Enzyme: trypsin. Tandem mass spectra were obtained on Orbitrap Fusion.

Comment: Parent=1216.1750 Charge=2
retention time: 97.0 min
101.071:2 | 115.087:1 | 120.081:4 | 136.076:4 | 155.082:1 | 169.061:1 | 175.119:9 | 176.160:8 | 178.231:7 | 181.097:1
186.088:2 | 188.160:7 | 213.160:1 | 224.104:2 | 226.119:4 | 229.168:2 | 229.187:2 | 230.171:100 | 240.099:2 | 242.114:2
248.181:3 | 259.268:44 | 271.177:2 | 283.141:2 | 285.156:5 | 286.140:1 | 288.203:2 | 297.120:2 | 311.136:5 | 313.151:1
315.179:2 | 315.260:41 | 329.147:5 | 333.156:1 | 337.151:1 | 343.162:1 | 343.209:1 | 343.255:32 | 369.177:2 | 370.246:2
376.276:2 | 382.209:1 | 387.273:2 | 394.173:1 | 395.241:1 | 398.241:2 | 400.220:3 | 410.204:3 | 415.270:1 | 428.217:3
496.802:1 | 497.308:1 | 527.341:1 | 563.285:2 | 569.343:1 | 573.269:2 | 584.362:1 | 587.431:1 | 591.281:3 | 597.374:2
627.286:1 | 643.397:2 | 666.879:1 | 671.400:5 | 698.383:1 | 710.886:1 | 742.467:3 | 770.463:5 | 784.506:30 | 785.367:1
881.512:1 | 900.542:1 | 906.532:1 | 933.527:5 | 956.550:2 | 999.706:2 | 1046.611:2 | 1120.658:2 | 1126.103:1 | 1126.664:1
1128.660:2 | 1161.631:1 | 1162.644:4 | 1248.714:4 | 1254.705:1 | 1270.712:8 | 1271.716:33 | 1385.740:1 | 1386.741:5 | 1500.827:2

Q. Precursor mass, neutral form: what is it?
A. 2430.335 Da, from (m/z − 1.00728) × 2.

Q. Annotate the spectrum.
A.
175.119  y1+ +R
288.203  y2+ +L
387.273  y3+ +V
784.506  y7+
956.550  y9+ +GD
1126.664  y11+ +GI
1270.712  y13+ +GS
1385.740  y14+ +D
343.255  b1+ +(tmt)-I
527.341  b3+ +PS
584.362  b4+ +G
671.400  b5+ +S
770.463  b6+ +V
933.527  b7+ +Y
1046.611  b8+ +I
1161.631  b9+ +D
271.177  y2-NH3+
370.246  y3-NH3+
597.374  y5-NH3+
315.260  a1+
643.397  a5+
742.467  a6+
224.104  int(PSG-H2O)
242.114  int(PSG)
285.156  int(IGN)
286.140  int(IDG)
329.147  int(PSGS)
343.162  int(GIGD)
398.241  int(IGNI)
428.217  int(PSGSV)
591.281  int(PSGSVY)
136.076  imm(Y)
230.171  tag ion

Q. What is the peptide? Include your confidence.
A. (tmt)-IPSGSVYIDGSGIGDIGNIVLR, 0.99

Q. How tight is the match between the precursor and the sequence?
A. Taking 1216.1733 as the calculated m/z, the error equals +1.4 ppm.

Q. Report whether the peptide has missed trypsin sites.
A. No missed cleavages.